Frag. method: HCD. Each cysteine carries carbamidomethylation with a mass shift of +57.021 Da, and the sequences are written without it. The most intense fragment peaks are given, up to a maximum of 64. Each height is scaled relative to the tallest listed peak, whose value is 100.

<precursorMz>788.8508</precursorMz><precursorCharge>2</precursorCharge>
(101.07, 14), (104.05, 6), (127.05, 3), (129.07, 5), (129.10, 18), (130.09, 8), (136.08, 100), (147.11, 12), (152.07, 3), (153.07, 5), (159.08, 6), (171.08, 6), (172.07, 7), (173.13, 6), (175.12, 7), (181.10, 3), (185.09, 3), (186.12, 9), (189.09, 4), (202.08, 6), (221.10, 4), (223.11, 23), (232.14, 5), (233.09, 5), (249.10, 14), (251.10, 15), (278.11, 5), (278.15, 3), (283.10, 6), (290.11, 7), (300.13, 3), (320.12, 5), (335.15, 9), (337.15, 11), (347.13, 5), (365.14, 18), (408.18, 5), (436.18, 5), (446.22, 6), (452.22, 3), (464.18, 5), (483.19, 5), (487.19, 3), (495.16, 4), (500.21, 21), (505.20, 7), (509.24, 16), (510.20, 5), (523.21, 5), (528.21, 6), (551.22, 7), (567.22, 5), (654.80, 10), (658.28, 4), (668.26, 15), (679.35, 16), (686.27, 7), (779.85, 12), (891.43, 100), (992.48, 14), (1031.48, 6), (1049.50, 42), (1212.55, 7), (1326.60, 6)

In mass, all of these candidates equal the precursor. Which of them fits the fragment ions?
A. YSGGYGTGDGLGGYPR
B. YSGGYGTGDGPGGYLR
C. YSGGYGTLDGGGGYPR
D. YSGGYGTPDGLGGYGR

(D)

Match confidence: confident
What each peak is:
136.08: Imm-Y
159.08: internal GT
175.12: y1
202.08: internal SGG
223.11: a2
232.14: y2
233.09: b2-H2O
251.10: b2
278.11: internal GGY
290.11: b3-H2O
337.15: a4
347.13: b4-H2O
365.14: b4
446.22: y9^2
452.22: y4
500.21: a5
509.24: y5
510.20: b5-H2O
528.21: b5
567.22: b6-H2O
654.80: y14-H2O^2
658.28: a7
668.26: b7-H2O
679.35: y7
686.27: b7
779.85: precursor-H2O^2
891.43: y9
992.48: y10
1031.48: y11-H2O
1049.50: y11
1212.55: y12
1326.60: y14